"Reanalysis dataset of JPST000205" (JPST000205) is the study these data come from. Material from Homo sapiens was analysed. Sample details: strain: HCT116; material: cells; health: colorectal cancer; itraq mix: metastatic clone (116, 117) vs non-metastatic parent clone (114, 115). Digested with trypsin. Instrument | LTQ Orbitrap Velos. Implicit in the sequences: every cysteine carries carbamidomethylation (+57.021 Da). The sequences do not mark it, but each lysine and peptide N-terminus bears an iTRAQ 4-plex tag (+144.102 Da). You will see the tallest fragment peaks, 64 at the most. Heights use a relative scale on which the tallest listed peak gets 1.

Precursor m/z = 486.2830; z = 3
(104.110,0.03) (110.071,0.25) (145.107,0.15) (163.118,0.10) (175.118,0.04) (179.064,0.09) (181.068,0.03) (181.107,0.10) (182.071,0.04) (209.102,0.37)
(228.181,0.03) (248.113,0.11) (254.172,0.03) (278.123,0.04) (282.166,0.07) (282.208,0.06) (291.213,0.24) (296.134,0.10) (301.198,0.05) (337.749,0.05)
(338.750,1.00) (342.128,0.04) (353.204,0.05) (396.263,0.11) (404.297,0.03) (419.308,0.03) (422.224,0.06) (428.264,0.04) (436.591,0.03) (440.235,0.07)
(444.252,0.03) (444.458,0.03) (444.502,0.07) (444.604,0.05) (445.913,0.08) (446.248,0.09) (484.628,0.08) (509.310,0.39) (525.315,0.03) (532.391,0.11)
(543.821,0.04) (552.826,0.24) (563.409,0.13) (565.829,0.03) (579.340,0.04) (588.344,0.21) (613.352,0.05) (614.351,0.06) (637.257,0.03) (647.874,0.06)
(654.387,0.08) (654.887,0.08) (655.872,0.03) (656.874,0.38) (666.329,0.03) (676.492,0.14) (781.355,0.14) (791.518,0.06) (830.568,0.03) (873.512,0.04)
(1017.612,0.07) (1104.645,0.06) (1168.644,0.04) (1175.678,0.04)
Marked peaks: 110.07 immonium H | 145.11 tag ion | 254.17 a_1 | 282.17 b_1 | 282.21 y_2²⁺ | 291.21 y_1 | 338.75 y_3²⁺ | 342.13 int PED | 353.20 b_2 | 396.26 y_4²⁺ | 422.22 b_3-H2O | 440.24 b_3 | 509.31 y_6²⁺ | 543.82 y_7-H2O²⁺ | 552.83 y_7²⁺ | 563.41 y_2 | 579.34 y_8-H2O²⁺ | 588.34 y_8²⁺ | 666.33 b_5 | 676.49 y_3 | 781.36 b_6 | 791.52 y_4 | 1017.61 y_6 | 1104.65 y_7 | 1175.68 y_8
Best candidate: HASPEDIKK
Match confidence: 99%
Mods: only the fixed ones | Backbone bonds with an ion: 7 of 8 | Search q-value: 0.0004 | Protein's organism: Homo sapiens | Neutral mass: 1455.827 Da | Residues whose order the peaks leave open: P4-E5